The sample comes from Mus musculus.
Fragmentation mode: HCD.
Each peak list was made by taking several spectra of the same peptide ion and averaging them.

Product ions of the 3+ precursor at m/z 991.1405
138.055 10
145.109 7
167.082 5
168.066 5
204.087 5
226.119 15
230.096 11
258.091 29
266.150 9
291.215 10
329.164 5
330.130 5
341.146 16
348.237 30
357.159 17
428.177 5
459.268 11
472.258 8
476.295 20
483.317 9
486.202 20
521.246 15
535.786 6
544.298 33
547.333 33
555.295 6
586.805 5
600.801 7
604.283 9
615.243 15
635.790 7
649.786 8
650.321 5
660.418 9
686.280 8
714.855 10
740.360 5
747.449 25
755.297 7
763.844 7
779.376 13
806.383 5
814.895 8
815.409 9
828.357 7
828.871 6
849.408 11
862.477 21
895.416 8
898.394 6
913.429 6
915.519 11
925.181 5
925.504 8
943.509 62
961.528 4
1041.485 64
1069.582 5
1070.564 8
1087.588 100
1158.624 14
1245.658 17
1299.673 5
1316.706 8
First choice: [+144.1021]-RISSS[+79.9663]SAQPC[+57.0215]VEEASAPQDSLAQGK[+144.1021]
Match probability: 0.35
Could also be: [+144.1021]-RIS[+79.9663]SSSAQPC[+57.0215]VEEASAPQDSLAQGK[+144.1021] 0.25; [+144.1021]-RISS[+79.9663]SSAQPC[+57.0215]VEEASAPQDSLAQGK[+144.1021] 0.20; [+144.1021]-RISSSS[+79.9663]AQPC[+57.0215]VEEASAPQDSLAQGK[+144.1021] 0.15
Protein match: Probable helicase with zinc finger domain (Helz, Q6DFV5)
Species: Mus musculus
Matched peaks (top candidate):
* 145.109 = whole tag
* 226.119 = internal QP
* 230.096 = internal PC[+57.0215]-CO
* 258.091 = internal PC[+57.0215]
* 291.215 = y1
* 330.130 = internal EEA
* 341.146 = internal PQD
* 348.237 = y2
* 357.159 = internal PC[+57.0215]V
* 428.177 = internal PQDS
* 459.268 = y3-NH3
* 472.258 = b8-H3PO4^2
* 476.295 = y3
* 483.317 = b3-H2O
* 486.202 = internal PC[+57.0215]VE
* 521.246 = b8^2
* 535.786 = y9-NH3^2
* 544.298 = y9^2
* 547.333 = y4
* 600.801 = b10-H3PO4^2
* 615.243 = internal PC[+57.0215]VEE
* 649.786 = b10^2
* 660.418 = y5
* 686.280 = internal PC[+57.0215]VEEA
* 714.855 = b12-H3PO4^2
* 747.449 = y6
* 763.844 = b12^2
* 779.376 = b13-H3PO4^2
* 814.895 = b14-H3PO4^2
* 815.409 = b14-H3PO4^2+i
* 862.477 = y7
* 895.416 = b7-H2O
* 898.394 = b15-H2O^2
* 913.429 = b7
* 943.509 = b8-H3PO4
* 1041.485 = b8
* 1069.582 = y9-H2O
* 1070.564 = y9-NH3
* 1087.588 = y9
* 1158.624 = y10
* 1245.658 = y11
* 1316.706 = y12